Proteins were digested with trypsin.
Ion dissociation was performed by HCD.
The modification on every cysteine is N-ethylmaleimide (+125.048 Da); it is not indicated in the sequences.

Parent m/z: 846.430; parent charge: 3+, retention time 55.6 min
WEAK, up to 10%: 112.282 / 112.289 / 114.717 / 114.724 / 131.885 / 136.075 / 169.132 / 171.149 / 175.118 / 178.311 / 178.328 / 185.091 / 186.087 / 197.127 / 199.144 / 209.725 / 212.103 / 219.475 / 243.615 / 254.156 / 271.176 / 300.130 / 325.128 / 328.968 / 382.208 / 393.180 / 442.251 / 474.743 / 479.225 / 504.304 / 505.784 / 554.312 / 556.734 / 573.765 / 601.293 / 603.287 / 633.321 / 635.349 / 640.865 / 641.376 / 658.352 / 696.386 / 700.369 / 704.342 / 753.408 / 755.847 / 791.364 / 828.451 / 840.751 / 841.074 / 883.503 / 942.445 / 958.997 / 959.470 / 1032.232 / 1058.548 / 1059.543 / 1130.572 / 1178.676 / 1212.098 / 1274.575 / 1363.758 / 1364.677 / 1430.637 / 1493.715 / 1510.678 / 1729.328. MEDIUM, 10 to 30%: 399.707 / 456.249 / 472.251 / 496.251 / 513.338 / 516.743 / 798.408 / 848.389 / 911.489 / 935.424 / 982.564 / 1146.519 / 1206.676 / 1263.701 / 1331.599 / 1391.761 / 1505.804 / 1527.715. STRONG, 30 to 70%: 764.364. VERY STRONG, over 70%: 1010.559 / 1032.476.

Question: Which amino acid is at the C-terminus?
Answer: R, that is, arginine.

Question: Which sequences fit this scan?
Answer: RPHIMYIVPVGQNPSGSTMPAER (confident, 99%)

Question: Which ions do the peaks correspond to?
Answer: {"175.118": "y1", "472.251": "y4", "603.287": "y5", "704.342": "y6", "791.364": "y7", "848.389": "y8", "935.424": "y9", "1032.476": "y10", "516.743": "y10^2", "1146.519": "y11", "573.765": "y11^2", "1274.575": "y12", "1331.599": "y13", "1527.715": "y15", "764.364": "y15^2", "504.304": "b4", "635.349": "b5", "798.408": "b6", "399.707": "b6^2", "911.489": "b7", "456.249": "b7^2", "1010.559": "b8", "505.784": "b8^2", "554.312": "b9^2", "1206.676": "b10", "1263.701": "b11", "1391.761": "b12", "696.386": "b12^2", "1505.804": "b13", "753.408": "b13^2", "1510.678": "y15-NH3", "755.847": "y15-NH3^2", "958.997": "b18-H2O^2", "982.564": "a8", "1363.758": "a12", "840.751": "parent-NH3^3", "169.132": "int VP-CO", "185.091": "int PS", "186.087": "int GQ", "197.127": "int VP", "212.103": "int NP", "300.130": "int GQN", "382.208": "int PVGQ", "496.251": "int PVGQN", "136.075": "immonium Y"}